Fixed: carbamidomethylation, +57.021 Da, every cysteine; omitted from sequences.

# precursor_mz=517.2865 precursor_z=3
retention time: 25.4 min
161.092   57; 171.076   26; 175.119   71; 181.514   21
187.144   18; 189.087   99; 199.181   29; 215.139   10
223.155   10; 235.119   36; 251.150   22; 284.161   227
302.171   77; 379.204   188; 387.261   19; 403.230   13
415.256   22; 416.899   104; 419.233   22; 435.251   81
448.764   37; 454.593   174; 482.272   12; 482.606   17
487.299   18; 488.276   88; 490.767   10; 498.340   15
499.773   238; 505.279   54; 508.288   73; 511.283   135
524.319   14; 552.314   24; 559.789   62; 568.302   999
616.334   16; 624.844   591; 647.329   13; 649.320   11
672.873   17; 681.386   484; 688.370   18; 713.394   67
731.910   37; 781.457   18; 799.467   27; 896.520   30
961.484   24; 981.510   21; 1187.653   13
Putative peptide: STLIHERPNVVER
Confidence: 99%
Formula: C66H112N22O21
Calculated mass: 1548.8372 Da
Mass error: +0.3 ppm
Matched intensity: 86%
Cleavages seen: 9 of 12
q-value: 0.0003
Source protein: Uncharacterized protein (CHLRE_03g174800v5, A0A2K3DXC2)
Protein positions: 102-114
Species: Chlamydomonas reinhardtii
Neutral mass: 1548.838 Da
Order taken from the database: P8-V10, V11-E12
Explained peaks:
161.09  a2
171.08  b2-H2O
175.12  y1
187.14  TL-CO internal
189.09  b2
215.14  TL internal
223.16  IH-CO internal
251.15  IH internal
284.16  b3-H2O
302.17  b3
387.26  a4
403.23  y3
415.26  b4
416.90  y10^3
419.23  b7^2
435.25  y7^2
454.59  y11^3
488.28  y12^3
490.77  y8-H2O^2
499.77  y8^2
511.28  prec-H2O^3
524.32  a5
552.31  b5
559.79  y9-NH3^2
568.30  y9^2
624.84  y10^2
672.87  y11-NH3^2
681.39  y11^2
688.37  b12^2
713.39  y6
731.91  y12^2
981.51  y8-NH3

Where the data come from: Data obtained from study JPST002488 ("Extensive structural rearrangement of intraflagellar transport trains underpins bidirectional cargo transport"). The origin of the sample is Chlamydomonas reinhardtii. The sample: strain: CC-4422 (dhc1b-3, mt+); genotype: dhc1b-3 temperature-sensitive dynein-2 heavy chain mutant; material: cilia; treatment: 34 °C for 10 hours, in situ DSSO cross-linking; medium: Tris-acetate-phosphate (TAP); extract: DSSO cross-linked peptides, size exclusion chromatography fraction; fraction: SEC B12. The digestion used trypsin. Instrument | Orbitrap Eclipse.